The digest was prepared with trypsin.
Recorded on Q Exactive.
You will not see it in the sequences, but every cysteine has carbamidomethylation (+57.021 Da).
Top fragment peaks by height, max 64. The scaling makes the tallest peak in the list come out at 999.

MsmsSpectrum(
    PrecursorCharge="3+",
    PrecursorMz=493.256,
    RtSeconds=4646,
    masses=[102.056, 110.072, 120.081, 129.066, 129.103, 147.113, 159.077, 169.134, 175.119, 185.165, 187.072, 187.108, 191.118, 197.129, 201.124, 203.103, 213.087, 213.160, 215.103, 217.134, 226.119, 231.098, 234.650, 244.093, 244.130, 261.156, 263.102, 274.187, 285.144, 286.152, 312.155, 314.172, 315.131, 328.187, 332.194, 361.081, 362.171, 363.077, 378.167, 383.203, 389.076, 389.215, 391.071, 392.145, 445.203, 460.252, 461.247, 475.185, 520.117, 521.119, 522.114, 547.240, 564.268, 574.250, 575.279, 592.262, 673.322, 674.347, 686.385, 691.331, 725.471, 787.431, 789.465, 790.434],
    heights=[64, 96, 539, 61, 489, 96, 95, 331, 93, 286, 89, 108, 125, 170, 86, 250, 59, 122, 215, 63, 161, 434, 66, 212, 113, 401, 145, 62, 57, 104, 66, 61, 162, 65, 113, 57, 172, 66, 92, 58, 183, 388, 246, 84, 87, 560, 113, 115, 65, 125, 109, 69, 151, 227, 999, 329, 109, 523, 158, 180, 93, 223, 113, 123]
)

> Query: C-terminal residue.
Lysine (K).

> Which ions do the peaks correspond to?
| m/z | ion |
|---|---|
| 147.113 | y1 |
| 261.156 | y2 |
| 332.194 | y3 |
| 389.215 | y4 |
| 460.252 | y5 |
| 575.279 | y6 |
| 674.347 | y7 |
| 787.431 | y8 |
| 231.098 | b2 |
| 378.167 | b3 |
| 592.262 | b5 |
| 691.331 | b6 |
| 129.103 | y1-H2O |
| 244.130 | y2-NH3 |
| 213.087 | b2-H2O |
| 475.185 | b4-H2O |
| 574.250 | b5-H2O |
| 673.322 | b6-H2O |
| 203.103 | a2 |
| 564.268 | a5 |
| 129.066 | int AG |
| 159.077 | int DA-CO |
| 185.165 | int VL-CO |
| 187.072 | int DA |
| 187.108 | int DV-CO |
| 213.160 | int VL |
| 215.103 | int DV |
| 244.093 | int DAG |
| 263.102 | int FD |
| 314.172 | int DVV |
| 315.131 | int DAGA |
| 328.187 | int LVD |
| 362.171 | int FDV |
| 392.145 | int EFD |
| 102.056 | immonium E |
| 120.081 | immonium F |

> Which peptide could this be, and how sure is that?
  TEFDVVLVDAGANK (prob. 99%)